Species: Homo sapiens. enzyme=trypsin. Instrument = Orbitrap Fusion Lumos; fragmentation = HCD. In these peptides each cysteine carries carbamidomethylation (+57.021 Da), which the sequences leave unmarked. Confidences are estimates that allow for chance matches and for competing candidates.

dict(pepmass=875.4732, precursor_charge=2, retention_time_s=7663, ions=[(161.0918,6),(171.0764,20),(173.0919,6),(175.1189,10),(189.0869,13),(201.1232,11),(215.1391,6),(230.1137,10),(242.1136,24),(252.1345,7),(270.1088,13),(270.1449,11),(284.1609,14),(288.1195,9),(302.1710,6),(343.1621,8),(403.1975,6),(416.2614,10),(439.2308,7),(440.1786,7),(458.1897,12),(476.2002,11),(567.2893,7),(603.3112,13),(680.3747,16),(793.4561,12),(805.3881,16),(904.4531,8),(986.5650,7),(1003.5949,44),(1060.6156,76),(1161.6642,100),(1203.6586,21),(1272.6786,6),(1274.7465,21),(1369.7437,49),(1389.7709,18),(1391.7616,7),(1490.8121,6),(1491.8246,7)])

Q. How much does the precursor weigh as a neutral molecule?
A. Evaluating 2 × (m/z − 1.00728) gives 1748.932 Da.

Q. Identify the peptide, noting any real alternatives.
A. STATDITGPIILQTYR (prob. 0.99)

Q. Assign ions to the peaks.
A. 1161.6642: y(10); 1060.6156: y(9); 1003.5949: y(8); 242.1136: b(3)-H2O; 1274.7465: y(11); 171.0764: b(2)-H2O; 1389.7709: y(12); 680.3747: y(5); 189.0869: b(2); 270.1088: internal ATD-H2O; 793.4561: y(6); 458.1897: b(5)-H2O; 476.2002: b(5); 175.1189: y(1); 230.1137: internal QT; 288.1195: internal ATD; 343.1621: b(4)-H2O; 1491.8246: y(13) M+1; 567.2893: y(4); 439.2308: y(3); 986.5650: y(8)-NH3; 173.0919: internal TA; 161.0918: a(2); 1490.8121: y(13); 215.1391: internal IT

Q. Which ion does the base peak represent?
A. m/z 1161.6642 is due to y(10), that is, the last 10 residues (TGPIILQTYR), charge 1+.

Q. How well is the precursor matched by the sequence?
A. By calculation the m/z is 875.4727, which means an error of +0.6 ppm.